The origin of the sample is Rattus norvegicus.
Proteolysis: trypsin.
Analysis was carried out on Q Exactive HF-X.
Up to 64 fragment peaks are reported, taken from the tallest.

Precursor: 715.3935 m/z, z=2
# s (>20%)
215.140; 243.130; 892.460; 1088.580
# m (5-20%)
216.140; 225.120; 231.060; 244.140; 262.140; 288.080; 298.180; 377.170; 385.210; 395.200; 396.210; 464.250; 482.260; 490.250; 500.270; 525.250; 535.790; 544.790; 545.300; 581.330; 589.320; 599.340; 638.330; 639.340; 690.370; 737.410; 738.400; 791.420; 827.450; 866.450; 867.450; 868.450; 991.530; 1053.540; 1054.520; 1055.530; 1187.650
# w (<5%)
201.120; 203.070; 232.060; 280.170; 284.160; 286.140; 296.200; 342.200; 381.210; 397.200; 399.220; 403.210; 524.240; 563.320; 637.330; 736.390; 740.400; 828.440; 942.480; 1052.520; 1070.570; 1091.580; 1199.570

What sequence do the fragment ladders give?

The 2+ precursor ion, m/z 715.3935, has neutral mass 1428.772 Da.

Here is the y series, read from the C-terminus and starting from water plus a proton (19.018):
y2 262.140: +243.122 = a gap consistent with D + K, or R + S
y3 377.170: +115.030 = D
y4 490.250: +113.080 = L/I
y5 589.320: +99.070 = V
y6 690.370: +101.050 = T
y7 791.420: +101.050 = T
y8 892.460: +101.040 = T
y9 991.530: +99.070 = V
y10 1088.580: +97.050 = P
y11 1187.650: +99.070 = V
From the final y ion to the whole peptide (MH+): 242.13 = a gap consistent with E + L/I, or K + N

In the b series, reading runs from the N-terminus and begins at a proton (1.007):
b2 243.130: +242.123 = a gap consistent with E + L/I, or K + N
b3 342.200: +99.070 = V

Partial sequence: [gap 242.123]VPVTTTVLD[gap 243.122]. Mass does not tell L from I, so L stands for either.

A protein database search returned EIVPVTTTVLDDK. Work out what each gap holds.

EI accounts for the 242.123 gap (calc. 242.127).
DK accounts for the 243.122 gap (calc. 243.122).
Peptide mass: 1428.771 Da (calculated).

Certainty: confident, 99%
Ion assignments: 215.140 is a2, 225.120 is b2-H2O, 231.060 is int(DD), 243.130 is b2, 262.140 is y2, 342.200 is b3, 377.170 is y3, 396.210 is y7^2, 399.220 is int(PVTT), 490.250 is y4, 500.270 is int(PVTTT), 535.790 is y10-H2O^2, 544.790 is y10^2, 589.320 is y5, 599.340 is int(PVTTTV), 690.370 is y6, 791.420 is y7, 892.460 is y8, 991.530 is y9, 1070.570 is y10-H2O, 1088.580 is y10, 1187.650 is y11